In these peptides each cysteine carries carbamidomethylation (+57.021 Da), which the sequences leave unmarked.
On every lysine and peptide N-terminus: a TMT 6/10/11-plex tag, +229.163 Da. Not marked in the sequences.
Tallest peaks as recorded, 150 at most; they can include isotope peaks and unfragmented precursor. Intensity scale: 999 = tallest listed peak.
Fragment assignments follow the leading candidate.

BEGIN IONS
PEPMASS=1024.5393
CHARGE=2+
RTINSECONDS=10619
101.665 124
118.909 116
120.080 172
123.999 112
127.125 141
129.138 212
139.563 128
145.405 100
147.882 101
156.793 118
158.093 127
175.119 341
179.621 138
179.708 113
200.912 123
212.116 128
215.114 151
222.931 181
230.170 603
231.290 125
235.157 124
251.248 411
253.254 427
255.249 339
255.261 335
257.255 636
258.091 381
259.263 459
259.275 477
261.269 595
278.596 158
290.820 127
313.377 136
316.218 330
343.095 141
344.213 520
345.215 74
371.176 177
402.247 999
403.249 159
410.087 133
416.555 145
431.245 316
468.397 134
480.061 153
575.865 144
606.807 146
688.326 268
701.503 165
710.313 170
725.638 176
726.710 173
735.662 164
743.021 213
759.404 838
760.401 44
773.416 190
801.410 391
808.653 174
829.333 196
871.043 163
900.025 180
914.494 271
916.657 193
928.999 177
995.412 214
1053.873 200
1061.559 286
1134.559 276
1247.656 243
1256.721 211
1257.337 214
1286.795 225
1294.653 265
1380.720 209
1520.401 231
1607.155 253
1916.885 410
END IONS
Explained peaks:
175.12 y1
402.25 y4
759.40 y7
1134.56 y10
1247.66 y11
344.21 b1
431.25 b2
688.33 b4
801.41 b5
914.49 b6
1061.56 b7
158.09 y1-NH3
215.11 y2-NH3
316.22 a1
773.42 a5
371.18 PCI internal
120.08 Imm-F
230.17 tag ion
127.13 reporter
129.14 reporter
345.22 b1 isotope
403.25 y4 isotope
760.40 y7 isotope
Plausible peptides:
1) NSPCILFIDEIDAVGR - 99%
Precursor error: +1.4 ppm | Backbone bonds with an ion: 9 of 15 | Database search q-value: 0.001 | From protein: AFG3 family protein (MGAL_10B040840, A0A8B6DJM9) | Organism: Mytilus galloprovincialis | Residues the ladder does not order: P3-C4, I8-D9, E10-D12, A13-G15

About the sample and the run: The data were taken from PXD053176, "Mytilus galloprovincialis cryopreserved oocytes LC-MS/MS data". Sample origin: Mytilus galloprovincialis. The protease here was trypsin. Mass spectrometer: LTQ Orbitrap Elite.